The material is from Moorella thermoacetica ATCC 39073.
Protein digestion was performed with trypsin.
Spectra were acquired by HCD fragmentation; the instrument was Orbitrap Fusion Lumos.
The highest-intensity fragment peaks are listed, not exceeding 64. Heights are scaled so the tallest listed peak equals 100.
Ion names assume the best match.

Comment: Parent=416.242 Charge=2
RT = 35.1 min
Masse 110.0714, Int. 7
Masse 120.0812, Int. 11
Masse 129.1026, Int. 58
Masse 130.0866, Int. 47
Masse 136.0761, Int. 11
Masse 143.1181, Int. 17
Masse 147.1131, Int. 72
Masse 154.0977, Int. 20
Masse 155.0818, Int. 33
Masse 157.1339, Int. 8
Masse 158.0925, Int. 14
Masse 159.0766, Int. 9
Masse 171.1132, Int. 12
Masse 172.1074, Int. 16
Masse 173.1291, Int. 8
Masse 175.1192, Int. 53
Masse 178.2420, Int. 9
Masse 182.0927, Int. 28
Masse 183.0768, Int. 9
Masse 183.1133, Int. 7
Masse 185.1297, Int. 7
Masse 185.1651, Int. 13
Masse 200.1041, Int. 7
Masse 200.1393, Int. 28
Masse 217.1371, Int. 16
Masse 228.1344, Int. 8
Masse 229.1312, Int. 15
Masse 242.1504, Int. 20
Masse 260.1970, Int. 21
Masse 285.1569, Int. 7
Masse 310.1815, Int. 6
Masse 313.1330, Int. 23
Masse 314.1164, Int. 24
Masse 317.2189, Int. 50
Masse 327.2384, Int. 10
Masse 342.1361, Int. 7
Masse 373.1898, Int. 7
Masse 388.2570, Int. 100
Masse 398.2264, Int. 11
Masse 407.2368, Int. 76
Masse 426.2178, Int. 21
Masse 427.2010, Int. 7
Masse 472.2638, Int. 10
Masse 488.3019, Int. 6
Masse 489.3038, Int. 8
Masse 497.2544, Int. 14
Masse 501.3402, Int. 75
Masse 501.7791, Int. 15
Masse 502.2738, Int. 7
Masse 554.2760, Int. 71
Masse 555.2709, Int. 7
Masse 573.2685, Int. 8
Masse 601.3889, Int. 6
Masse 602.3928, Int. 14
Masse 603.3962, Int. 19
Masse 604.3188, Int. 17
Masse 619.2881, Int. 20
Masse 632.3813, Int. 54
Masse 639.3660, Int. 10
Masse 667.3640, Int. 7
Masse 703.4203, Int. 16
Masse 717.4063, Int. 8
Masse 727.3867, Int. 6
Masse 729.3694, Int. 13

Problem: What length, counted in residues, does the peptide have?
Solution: Number of residues: 8.

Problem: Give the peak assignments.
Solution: 388.2570 = y4; 407.2368 = precursor-H2O++; 501.3402 = y5; 147.1131 = y1; 554.2760 = b6-H2O; 129.1026 = y1-H2O; 632.3813 = y6; 317.2189 = y3; 130.0866 = y1-NH3; 182.0927 = b2-H2O; 314.1164 = b3-NH3; 313.1330 = b3-H2O; 260.1970 = y2; 426.2178 = b4-H2O; 242.1504 = int(LAG); 143.1181 = int(GL-CO); 172.1074 = a2; 703.4203 = y7; 497.2544 = b5-H2O; 171.1132 = int(GL); 183.0768 = b2-NH3; 157.1339 = int(LA-CO); 667.3640 = b7-H2O; 200.1041 = b2; 427.2010 = b4-NH3; 185.1297 = int(LA); 373.1898 = int(MLAG)

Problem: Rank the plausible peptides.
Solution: QAMLAGLK
Match probability: 0.99

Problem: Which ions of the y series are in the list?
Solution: y1, y2, y3, y4, y5, y6 and y7.

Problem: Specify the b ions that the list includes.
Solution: b2.